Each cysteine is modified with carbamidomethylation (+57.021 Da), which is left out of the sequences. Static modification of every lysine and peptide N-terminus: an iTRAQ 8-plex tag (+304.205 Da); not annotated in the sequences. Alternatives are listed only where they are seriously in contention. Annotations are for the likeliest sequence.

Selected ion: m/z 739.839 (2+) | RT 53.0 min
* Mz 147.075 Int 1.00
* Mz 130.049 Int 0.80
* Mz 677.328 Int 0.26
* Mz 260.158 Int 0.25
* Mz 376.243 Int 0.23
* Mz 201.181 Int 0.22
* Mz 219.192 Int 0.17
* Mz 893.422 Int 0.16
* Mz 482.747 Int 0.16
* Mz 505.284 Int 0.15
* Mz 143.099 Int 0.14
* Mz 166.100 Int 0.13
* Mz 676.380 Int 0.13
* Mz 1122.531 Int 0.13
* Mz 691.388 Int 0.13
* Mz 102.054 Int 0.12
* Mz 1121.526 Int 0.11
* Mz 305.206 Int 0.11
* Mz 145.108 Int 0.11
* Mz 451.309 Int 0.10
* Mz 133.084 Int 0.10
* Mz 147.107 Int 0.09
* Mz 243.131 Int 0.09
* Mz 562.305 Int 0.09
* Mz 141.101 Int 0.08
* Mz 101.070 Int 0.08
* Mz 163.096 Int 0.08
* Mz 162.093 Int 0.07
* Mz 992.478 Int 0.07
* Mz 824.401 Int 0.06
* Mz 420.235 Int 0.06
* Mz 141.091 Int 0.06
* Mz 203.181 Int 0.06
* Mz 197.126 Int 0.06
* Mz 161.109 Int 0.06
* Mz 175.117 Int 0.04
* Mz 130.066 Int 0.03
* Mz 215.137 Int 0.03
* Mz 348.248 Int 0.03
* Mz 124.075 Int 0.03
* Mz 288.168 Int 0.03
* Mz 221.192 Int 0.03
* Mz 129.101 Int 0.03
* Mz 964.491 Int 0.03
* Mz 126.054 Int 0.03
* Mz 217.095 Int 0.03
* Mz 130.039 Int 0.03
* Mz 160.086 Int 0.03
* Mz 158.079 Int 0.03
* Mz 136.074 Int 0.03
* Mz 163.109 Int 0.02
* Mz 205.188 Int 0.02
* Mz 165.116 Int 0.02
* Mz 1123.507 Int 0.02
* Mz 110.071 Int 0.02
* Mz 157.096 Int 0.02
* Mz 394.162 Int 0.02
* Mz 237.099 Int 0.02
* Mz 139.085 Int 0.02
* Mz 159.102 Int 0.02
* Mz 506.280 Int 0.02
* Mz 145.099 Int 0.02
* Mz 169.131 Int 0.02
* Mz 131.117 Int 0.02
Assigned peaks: y1 +Q = 147.075; y2 +L = 260.158; b1 +A = 376.243; b2 +E = 505.284; b3 +G = 562.305; b4 +D = 677.328; b5 +F = 824.401; y1-NH3 = 130.049; y2-NH3 = 243.131; b6-H3PO4 = 893.422; b7-H3PO4 = 992.478; b8-H3PO4 = 1121.526; a1 = 348.248; immonium Q = 101.070; immonium E = 102.054; cleaved tag = 305.206; b8-H3PO4 isotope = 1122.531
Interpretation: AEGDFS[Phospho]VELQ
Match confidence: near certain
Modifications: phosphorylation on S6
Chemical formula: C54[13C]7H96N14[15N]O25P
Calculated monoisotopic mass: 1477.6645 Da
Residues the ladder does not order: S6-E8

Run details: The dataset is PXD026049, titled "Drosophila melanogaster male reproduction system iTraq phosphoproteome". Sample origin: Drosophila melanogaster. Conditions of this sample: material: male reproductive system (testis, accessory gland, ejaculatory duct, ejaculatory bulb); extract: TiO2 phosphopeptide enrichment; mixed conditions: Wolbachia wMel-infected and uninfected males, 3 replicates each. Digestion enzyme: trypsin. Run on Q Exactive HF, fragmented with HCD.